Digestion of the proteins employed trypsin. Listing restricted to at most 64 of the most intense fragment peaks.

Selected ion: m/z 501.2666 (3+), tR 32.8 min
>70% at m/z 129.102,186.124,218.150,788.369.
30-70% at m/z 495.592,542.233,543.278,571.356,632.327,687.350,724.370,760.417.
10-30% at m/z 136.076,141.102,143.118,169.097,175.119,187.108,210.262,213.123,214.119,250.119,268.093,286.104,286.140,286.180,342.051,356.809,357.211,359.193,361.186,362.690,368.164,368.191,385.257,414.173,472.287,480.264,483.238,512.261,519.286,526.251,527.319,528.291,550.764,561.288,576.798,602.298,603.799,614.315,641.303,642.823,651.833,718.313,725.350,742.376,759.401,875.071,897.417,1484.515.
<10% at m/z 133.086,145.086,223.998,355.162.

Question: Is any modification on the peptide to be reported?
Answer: No, none to report.

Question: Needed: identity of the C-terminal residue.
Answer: Lysine, written K.

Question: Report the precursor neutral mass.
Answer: 1500.778 Da; that is (m/z − 1.00728) times 3.

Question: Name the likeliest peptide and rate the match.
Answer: KAVEDAQKALDDAK
Estimated confidence: confident

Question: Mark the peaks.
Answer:
  129.102 y(1)-H2O
  141.102 b(3)-H2O++
  218.150 y(2)
  362.690 b(7)-H2O++
  480.264 y(9)++
  495.592 precursor-NH3+++
  519.286 b(10)-NH3++
  526.251 b(5)-NH3
  543.278 b(5)
  561.288 y(5)
  576.798 b(11)-NH3++
  602.298 y(11)++
  614.315 b(6)
  632.327 y(6)
  642.823 b(12)++
  651.833 y(12)++
  687.350 y(13)++
  724.370 b(7)-H2O
  725.350 b(7)-NH3
  742.376 b(7)
  760.417 y(7)

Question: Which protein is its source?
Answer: PspA (A0A1W6AZA4), residues 58 to 71 (other genes whose proteins hold it: 19).

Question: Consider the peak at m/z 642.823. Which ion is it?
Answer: The peak at m/z 642.823 is assigned to b(12)++, which represents the first 12 residues (KAVEDAQKALDD), charge 2+.